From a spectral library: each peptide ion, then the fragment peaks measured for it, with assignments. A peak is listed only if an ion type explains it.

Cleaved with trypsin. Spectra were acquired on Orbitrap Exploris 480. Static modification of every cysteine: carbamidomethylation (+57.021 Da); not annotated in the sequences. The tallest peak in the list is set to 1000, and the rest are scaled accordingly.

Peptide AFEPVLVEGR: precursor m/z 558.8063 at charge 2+
peak(120.081, 155)[Imm-F] peak(169.133, 84)[internal PV-CO]
peak(175.119, 30)[y1] peak(185.165, 13)[internal VL-CO]
peak(191.118, 317)[a2] peak(197.129, 62)[internal PV]
peak(213.160, 14)[internal VL] peak(219.113, 180)[b2]
peak(232.141, 64)[y2] peak(277.119, 20)[internal FE]
peak(310.212, 31)[internal PVL] peak(348.155, 16)[b3]
peak(361.183, 74)[y3] peak(460.251, 156)[y4]
peak(538.327, 12)[internal PVLVE] peak(573.335, 312)[y5]
peak(672.403, 125)[y6] peak(752.432, 27)[y7-NH3]
peak(769.456, 1000)[y7] peak(880.487, 61)[y8-H2O]
peak(898.499, 177)[y8]
Posterior probability: 99%

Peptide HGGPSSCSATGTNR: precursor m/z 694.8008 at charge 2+
peak(110.071, 223)[Imm-H] peak(167.093, 26)[a2]
peak(175.119, 17)[y1] peak(195.088, 188)[b2]
peak(234.099, 41)[b3-H2O] peak(252.109, 47)[b3]
peak(447.231, 20)[y4] peak(548.278, 24)[y5]
peak(619.315, 24)[y6] peak(706.347, 48)[y7]
peak(841.322, 13)[b9] peak(866.378, 66)[y8]
peak(953.410, 80)[y9] peak(1040.442, 60)[y10]
peak(1137.495, 237)[y11] peak(1176.504, 14)[y12-H2O]
peak(1177.495, 23)[y12-NH3] peak(1194.516, 416)[y12]
peak(1214.484, 13)[b13] peak(1233.528, 11)[y13-H2O]
peak(1234.519, 20)[y13-NH3] peak(1251.537, 455)[y13]
peak(1388.595, 1000)[prec]
Posterior probability: 99%

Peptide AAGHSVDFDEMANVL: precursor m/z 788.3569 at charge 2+
peak(110.071, 52)[Imm-H] peak(120.081, 247)[Imm-F]
peak(231.171, 41)[y2] peak(285.156, 37)[internal ANV]
peak(317.129, 32)[internal MAN] peak(337.162, 32)[b4]
peak(424.194, 32)[b5] peak(523.261, 45)[b6]
peak(638.291, 81)[b7] peak(785.360, 77)[b8]
peak(882.369, 29)[b9-H2O] peak(900.383, 254)[b9]
peak(1011.418, 119)[b10-H2O] peak(1029.427, 1000)[b10]
peak(1132.472, 53)[a11] peak(1142.462, 51)[b11-H2O]
peak(1160.468, 282)[b11] peak(1231.506, 201)[b12]
peak(1345.542, 154)[b13] peak(1444.623, 31)[b14]
Posterior probability: 99%

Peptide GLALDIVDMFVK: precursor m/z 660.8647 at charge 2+
peak(120.081, 98)[Imm-F] peak(129.102, 79)[y1-H2O]
peak(130.086, 40)[y1-NH3] peak(143.118, 555)[a2]
peak(147.113, 102)[y1] peak(157.134, 192)[internal LA-CO]
peak(171.113, 679)[b2] peak(185.129, 75)[internal LA]
peak(201.123, 81)[internal LD-CO] peak(228.171, 31)[y2-H2O]
peak(229.119, 85)[internal LD] peak(242.150, 632)[b3]
peak(246.182, 104)[y2] peak(247.075, 34)[internal DM]
peak(279.117, 39)[internal MF] peak(300.156, 179)[internal ALD]
peak(327.239, 53)[a4] peak(328.186, 71)[internal DIV]
peak(342.203, 30)[internal LDI] peak(346.142, 47)[internal VDM]
peak(355.233, 33)[b4] peak(393.250, 200)[y3]
peak(394.144, 87)[internal DMF] peak(413.239, 41)[internal LALD]
peak(443.214, 165)[internal DIVD] peak(470.260, 75)[b5]
peak(493.212, 112)[internal VDMF] peak(524.290, 279)[y4]
peak(639.316, 309)[y5] peak(738.385, 511)[y6]
peak(851.469, 401)[y7] peak(966.496, 1000)[y8]
peak(1079.581, 373)[y9] peak(1150.620, 330)[y10]
Posterior probability: 99%

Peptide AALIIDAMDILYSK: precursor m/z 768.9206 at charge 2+
peak(129.102, 169)[y1-H2O] peak(136.076, 332)[Imm-Y]
peak(143.081, 137)[b2] peak(147.113, 128)[y1]
peak(234.145, 123)[y2] peak(256.166, 1000)[b3]
peak(341.255, 151)[a4] peak(342.203, 90)[internal IID]
peak(369.249, 235)[b4] peak(397.209, 219)[y3]
peak(431.195, 104)[internal IDAM] peak(433.139, 91)[internal DAMD]
peak(510.292, 207)[y4] peak(623.375, 118)[y5]
peak(869.442, 97)[y7] peak(940.484, 166)[y8]
peak(1055.507, 616)[y9] peak(1168.592, 834)[y10]
peak(1281.683, 141)[y11]
Posterior probability: 99%

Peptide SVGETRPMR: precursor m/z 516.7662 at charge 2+
peak(159.113, 84)[a2] peak(175.119, 103)[y1]
peak(187.108, 19)[b2] peak(403.208, 18)[y3]
peak(507.763, 13)[prec-H2O²⁺] peak(630.319, 12)[b6]
peak(643.333, 22)[y5-NH3] peak(660.364, 61)[y5]
peak(772.374, 11)[y6-NH3] peak(829.398, 141)[y7-NH3]
peak(846.423, 38)[y7] peak(858.415, 22)[b8]
peak(1032.524, 1000)[prec]
Posterior probability: 98%